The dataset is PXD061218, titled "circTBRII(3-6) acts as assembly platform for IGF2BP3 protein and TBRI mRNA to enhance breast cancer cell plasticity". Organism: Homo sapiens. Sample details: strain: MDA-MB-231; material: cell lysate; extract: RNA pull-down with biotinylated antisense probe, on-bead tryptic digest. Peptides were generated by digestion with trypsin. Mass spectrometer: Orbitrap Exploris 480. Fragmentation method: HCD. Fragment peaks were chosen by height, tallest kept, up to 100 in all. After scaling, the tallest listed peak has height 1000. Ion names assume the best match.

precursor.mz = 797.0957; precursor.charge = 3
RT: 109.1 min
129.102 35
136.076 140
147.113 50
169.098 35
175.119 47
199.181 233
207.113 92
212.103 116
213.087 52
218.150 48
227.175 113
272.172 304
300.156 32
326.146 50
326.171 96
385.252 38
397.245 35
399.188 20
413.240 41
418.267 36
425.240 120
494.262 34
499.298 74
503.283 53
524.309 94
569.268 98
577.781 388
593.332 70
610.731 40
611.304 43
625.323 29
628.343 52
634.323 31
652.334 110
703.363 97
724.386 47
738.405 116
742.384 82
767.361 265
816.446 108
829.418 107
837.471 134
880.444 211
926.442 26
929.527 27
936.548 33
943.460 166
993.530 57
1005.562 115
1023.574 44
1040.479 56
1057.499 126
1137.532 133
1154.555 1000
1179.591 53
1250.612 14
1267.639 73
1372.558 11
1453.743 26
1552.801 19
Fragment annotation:
* 175.119 = y1 +R
* 272.172 = y2 +P
* 385.252 = y3 +I
* 499.298 = y4 +N
* 628.343 = y5 +E
* 742.384 = y6 +N
* 829.418 = y7 +S
* 943.460 = y8 +N
* 1057.499 = y9 +N
* 1154.555 = y10 +P
* 577.781 = y10(2+)
* 1267.639 = y11 +I
* 634.323 = y11(2+)
* 1453.743 = y13 +SV
* 1552.801 = y14 +V
* 227.175 = b2 +LI
* 413.240 = b4 +GE
* 625.323 = b6 +PD
* 738.405 = b7 +L
* 837.471 = b8 +V
* 936.548 = b9 +V
* 1023.574 = b10 +S
* 926.442 = y8-NH3
* 1040.479 = y9-NH3
* 1137.532 = y10-NH3
* 569.268 = y10-NH3(2+)
* 1250.612 = y11-NH3
* 1005.562 = b10-H2O
* 199.181 = a2
* 212.103 = int(PN)
* 213.087 = int(PD)
* 300.156 = int(IGE)
* 326.146 = int(PNN)
* 326.171 = int(PDL)
* 397.245 = int(SVIP)
* 425.240 = int(PDLV)
* 524.309 = int(PDLVV)
Ranked matches:
1) LIGEPDLVVSVIPNNSNENIPR [secure]
Modifications: none
Calculated monoisotopic mass: 2388.2649 Da
Error: +0.2 ppm
Bond coverage: 18 of 21
Organism: Homo sapiens
Observed mass: 2388.265 Da